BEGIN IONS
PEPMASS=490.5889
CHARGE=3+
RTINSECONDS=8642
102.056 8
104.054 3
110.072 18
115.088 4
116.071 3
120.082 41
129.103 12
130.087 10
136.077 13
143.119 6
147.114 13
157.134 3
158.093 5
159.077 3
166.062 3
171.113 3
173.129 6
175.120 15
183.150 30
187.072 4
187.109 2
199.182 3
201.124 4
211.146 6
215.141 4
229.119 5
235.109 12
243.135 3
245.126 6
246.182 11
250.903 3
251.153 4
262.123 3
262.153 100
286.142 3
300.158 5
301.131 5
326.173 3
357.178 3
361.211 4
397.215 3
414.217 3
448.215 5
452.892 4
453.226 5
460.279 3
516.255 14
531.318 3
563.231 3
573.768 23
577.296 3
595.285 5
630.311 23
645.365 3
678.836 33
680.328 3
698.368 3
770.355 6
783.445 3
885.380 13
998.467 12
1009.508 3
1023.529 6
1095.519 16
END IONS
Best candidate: IPIDAIMVFADSR, carrying a sodium ion in place of a proton (+21.982 Da) at an undetermined site, probability 0.90
Protein match: Phosphatidyl synthase (SRG1, A0A1D8PNE5)
Location: 255-267
Taxon: Candida albicans
Peak assignments:
mz,ion
104.054,immonium M
120.082,immonium F
158.093,y1-NH3
159.077,int(AD-CO)
175.120,y1
183.150,a2
187.072,int(AD)
211.146,b2
245.126,y2-NH3
262.153,y2
448.215,y4
452.892,y12(3+)
453.226,y12(3+) iso1
573.768,y10(2+)
595.285,y5
630.311,y11(2+)
645.365,b6
678.836,y12(2+)
1009.508,y9

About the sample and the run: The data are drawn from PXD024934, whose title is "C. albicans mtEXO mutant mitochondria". Source species: Candida albicans. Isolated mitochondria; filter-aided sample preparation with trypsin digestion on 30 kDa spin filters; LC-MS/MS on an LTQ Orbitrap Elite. Recorded for this sample: material: isolated mitochondria; extract: FASP trypsin digest. The digest was prepared with trypsin. Fragment spectra were generated by HCD and measured on LTQ Orbitrap Elite.